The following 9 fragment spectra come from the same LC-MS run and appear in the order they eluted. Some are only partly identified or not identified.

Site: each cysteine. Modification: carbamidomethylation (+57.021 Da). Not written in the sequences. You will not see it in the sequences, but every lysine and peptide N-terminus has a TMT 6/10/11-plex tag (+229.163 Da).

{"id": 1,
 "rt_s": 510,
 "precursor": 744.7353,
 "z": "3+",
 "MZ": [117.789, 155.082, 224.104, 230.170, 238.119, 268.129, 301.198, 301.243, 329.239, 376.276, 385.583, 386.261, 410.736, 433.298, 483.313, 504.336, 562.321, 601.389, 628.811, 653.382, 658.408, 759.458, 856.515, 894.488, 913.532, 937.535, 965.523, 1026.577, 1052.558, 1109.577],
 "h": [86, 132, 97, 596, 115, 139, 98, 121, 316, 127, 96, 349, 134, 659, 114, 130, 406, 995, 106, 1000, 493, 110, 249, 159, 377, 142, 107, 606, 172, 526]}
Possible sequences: {"VGPP[Oxidation]GPSGASGPP[Oxidation]GPTGPAGK": 0.70}
Explained peaks: 155.082 [int GP]; 230.170 [whole tag]; 268.129 [int GPP[Oxidation]]; 301.198 [y4^2]; 301.243 [a1]; 329.239 [b1]; 376.276 [y1]; 386.261 [b2]; 433.298 [y2]; 483.313 [b3]; 504.336 [y3]; 562.321 [y10^2]; 601.389 [y4]; 653.382 [b5]; 658.408 [y5]; 759.458 [y6]; 856.515 [y7]; 894.488 [b8]; 913.532 [y8]; 937.535 [a9]; 965.523 [b9]; 1026.577 [y9]; 1052.558 [b10]; 1109.577 [b11]

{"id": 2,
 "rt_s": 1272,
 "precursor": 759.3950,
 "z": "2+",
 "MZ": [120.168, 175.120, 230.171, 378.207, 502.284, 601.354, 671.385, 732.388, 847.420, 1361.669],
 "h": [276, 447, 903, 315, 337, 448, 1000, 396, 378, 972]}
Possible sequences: {"GSQVMDATNPIR": 0.90}
Modified residues: only the fixed ones; Bond coverage: 5 of 11
Explained peaks: 175.120 [y1]; 230.171 [whole tag]; 502.284 [b3]; 601.354 [b4]; 671.385 [y6]; 732.388 [b5]; 847.420 [b6]

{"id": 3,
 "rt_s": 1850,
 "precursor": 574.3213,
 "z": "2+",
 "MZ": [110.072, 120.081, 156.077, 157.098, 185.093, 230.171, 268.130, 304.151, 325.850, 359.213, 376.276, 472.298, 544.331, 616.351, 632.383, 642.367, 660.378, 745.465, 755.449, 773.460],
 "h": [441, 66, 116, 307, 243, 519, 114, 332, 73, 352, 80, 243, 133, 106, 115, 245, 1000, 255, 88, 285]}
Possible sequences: {"EITSLAPST": 0.99}
Modified residues: only the fixed ones; Bond coverage: 5 of 8
Explained peaks: 157.098 [int PS-28]; 185.093 [int PS]; 230.171 [whole tag]; 304.151 [y3]; 359.213 [b1]; 472.298 [b2]; 632.383 [a4]; 642.367 [b4-18]; 660.378 [b4]; 745.465 [a5]; 755.449 [b5-18]; 773.460 [b5]

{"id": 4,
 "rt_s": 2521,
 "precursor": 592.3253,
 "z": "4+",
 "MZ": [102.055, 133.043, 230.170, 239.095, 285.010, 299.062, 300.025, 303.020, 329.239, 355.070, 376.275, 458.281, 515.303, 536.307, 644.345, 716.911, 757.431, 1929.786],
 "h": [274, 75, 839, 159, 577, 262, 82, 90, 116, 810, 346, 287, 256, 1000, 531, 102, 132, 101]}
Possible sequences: {"VEGELSKEEQELCK picked at isotope +1": 0.99}
Modified residues: only the fixed ones; Bond coverage: 7 of 13
Explained peaks: 102.055 [immonium E]; 133.043 [immonium C(cam)]; 230.170 [whole tag]; 329.239 [b1]; 376.275 [y1]; 458.281 [b2]; 515.303 [b3]; 536.307 [y2]; 644.345 [b4]; 757.431 [b5]

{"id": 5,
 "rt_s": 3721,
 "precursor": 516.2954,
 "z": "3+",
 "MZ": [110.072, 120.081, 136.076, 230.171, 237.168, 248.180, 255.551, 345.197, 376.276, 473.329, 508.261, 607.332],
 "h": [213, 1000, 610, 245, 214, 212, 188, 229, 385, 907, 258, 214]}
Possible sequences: {"DYVVGYFPK picked at isotope +1": 0.99}
Modified residues: only the fixed ones; Bond coverage: 5 of 8
Explained peaks: 120.081 [immonium F]; 136.076 [immonium Y]; 230.171 [whole tag]; 237.168 [y2^2]; 345.197 [b1]; 376.276 [y1]; 473.329 [y2]; 508.261 [b2]; 607.332 [b3]

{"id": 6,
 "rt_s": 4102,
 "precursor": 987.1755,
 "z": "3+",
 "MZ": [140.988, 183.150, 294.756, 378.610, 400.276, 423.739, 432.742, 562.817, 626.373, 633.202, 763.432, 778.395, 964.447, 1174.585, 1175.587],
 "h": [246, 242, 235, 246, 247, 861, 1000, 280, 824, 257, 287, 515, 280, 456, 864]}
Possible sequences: {"VAPEHTIFASNTSSLPIADIASCTAR picked at isotope +1": 0.90}
Modified residues: only the fixed ones; Bond coverage: 8 of 25
Explained peaks: 400.276 [b2]; 423.739 [b6-18^2]; 432.742 [b6^2]; 562.817 [b8^2]; 626.373 [b4]; 763.432 [b5]; 778.395 [y7]; 964.447 [y9]; 1174.585 [y11]; 1175.587 [y11 13C]

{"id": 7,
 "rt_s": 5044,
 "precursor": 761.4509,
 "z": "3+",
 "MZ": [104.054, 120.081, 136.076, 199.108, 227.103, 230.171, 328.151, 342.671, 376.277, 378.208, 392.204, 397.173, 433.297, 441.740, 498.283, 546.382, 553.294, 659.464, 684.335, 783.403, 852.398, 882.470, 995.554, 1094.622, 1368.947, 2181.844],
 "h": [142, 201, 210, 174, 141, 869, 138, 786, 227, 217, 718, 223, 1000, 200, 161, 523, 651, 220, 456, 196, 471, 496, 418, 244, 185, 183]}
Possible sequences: {"GHEMVVLVPETSILIGK picked at isotope +2": 0.99}
Modified residues: only the fixed ones; Bond coverage: 10 of 16
Explained peaks: 104.054 [immonium M]; 199.108 [int PE-28]; 227.103 [int PE]; 230.171 [whole tag]; 328.151 [int PET]; 342.671 [b4^2]; 376.277 [y1]; 392.204 [b5^2]; 433.297 [y2]; 441.740 [b6^2]; 498.283 [b7^2]; 546.382 [y3]; 553.294 [b3]; 659.464 [y4]; 684.335 [b4]; 783.403 [b5]; 882.470 [b6]; 995.554 [b7]; 1094.622 [b8]

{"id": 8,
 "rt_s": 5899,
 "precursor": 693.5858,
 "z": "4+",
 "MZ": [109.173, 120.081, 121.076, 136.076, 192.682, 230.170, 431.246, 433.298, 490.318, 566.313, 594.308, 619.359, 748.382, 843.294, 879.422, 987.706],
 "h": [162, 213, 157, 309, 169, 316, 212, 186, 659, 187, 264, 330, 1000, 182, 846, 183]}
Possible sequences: {"NSYPGMITDTMFCAGYLEGGK picked at isotope +1": 0.90}
Modified residues: only the fixed ones; Bond coverage: 7 of 20
Explained peaks: 120.081 [immonium F]; 136.076 [immonium Y]; 230.170 [whole tag]; 431.246 [b2]; 433.298 [y2]; 490.318 [y3]; 566.313 [a3]; 594.308 [b3]; 619.359 [y4]; 748.382 [b5]; 879.422 [b6]

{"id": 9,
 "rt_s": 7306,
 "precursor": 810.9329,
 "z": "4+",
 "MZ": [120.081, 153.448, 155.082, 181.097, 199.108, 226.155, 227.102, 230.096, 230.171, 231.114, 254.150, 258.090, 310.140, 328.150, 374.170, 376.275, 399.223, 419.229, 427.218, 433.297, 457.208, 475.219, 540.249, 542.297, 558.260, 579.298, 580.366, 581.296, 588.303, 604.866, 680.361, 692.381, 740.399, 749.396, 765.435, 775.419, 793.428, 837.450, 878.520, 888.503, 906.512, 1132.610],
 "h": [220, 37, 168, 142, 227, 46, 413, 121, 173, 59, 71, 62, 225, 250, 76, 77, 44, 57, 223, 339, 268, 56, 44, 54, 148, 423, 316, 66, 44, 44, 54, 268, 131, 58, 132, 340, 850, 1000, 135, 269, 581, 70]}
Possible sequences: {"FSDLTIPEFTLPGVPTEVMVPCFGK picked at isotope +1": 0.90}
Modified residues: only the fixed ones; Bond coverage: 10 of 24
Explained peaks: 120.081 [immonium F]; 155.082 [int PG]; 181.097 [int PT-18]; 199.108 [int PT]; 227.102 [int PE]; 230.096 [int PC-28]; 230.171 [whole tag]; 231.114 [int VM]; 254.150 [int PGV]; 258.090 [int PC]; 310.140 [int PTE-18]; 328.150 [int PTE]; 374.170 [int PEF]; 376.275 [y1]; 419.229 [y5^2]; 427.218 [int VPTE]; 433.297 [y2]; 475.219 [int PEFT]; 558.260 [int PTEVM]; 579.298 [b3]; 580.366 [y3]; 581.296 [int PGVPTE]; 588.303 [int PEFTL]; 692.381 [b4]; 740.399 [y4]; 765.435 [a5]; 775.419 [b5-18]; 793.428 [b5]; 837.450 [y5]; 878.520 [a6]; 888.503 [b6-18]; 906.512 [b6]; 1132.610 [b8]

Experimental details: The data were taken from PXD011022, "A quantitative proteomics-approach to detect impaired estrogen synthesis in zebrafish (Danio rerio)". The material is from Danio rerio. The sample: material: liver; time: 21 days exposure. Digestion: trypsin. Spectrometer: Q Exactive.